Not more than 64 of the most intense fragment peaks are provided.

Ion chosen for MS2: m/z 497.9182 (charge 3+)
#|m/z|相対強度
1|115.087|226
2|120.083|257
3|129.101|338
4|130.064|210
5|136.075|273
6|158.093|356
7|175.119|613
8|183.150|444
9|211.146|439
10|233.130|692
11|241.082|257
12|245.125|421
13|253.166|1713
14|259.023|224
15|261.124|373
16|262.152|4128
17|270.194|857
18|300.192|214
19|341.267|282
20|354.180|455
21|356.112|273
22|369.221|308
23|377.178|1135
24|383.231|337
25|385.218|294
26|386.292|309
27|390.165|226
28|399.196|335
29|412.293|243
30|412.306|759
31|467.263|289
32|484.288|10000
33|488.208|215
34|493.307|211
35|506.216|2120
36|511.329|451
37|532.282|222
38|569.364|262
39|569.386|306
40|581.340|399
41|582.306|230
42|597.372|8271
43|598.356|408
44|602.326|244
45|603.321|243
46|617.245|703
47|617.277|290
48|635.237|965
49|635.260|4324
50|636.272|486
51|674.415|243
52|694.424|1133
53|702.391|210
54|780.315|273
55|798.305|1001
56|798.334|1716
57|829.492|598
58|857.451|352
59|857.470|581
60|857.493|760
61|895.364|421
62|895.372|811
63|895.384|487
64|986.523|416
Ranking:
1. IRVDLPYEEDSR | 0.99
PTMs: none; Molecular formula: C64H102N18O23; Matched intensity: 78%; Precursor neutral mass: 1490.733 Da; Order taken from the database: I1-R2, V3-D4
Ion assignments: 175.119 -> y1 | 262.152 -> y2 | 377.178 -> y3 | 506.216 -> y4 | 635.260 -> y5 | 798.334 -> y6 | 895.384 -> y7 | 270.194 -> b2 | 484.288 -> b4 | 597.372 -> b5 | 694.424 -> b6 | 857.493 -> b7 | 986.523 -> b8 | 158.093 -> y1-NH3 | 245.125 -> y2-NH3 | 488.208 -> y4-H2O | 617.245 -> y5-H2O | 780.315 -> y6-H2O | 253.166 -> b2-NH3 | 467.263 -> b4-NH3 | 341.267 -> a3 | 569.386 -> a5 | 829.492 -> a7 | 183.150 -> internal LP-CO | 211.146 -> internal LP | 233.130 -> internal PY-CO | 261.124 -> internal PY | 390.165 -> internal PYE | 136.075 -> imm(Y) | 636.272 -> y5 iso1

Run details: Sample conditions: organism: Mycobacterium bovis BCG; medium: Sauton medium; extract: SDS-PAGE gel band, in-gel trypsin digest. Digest: trypsin. Acquired on TripleTOF 5600.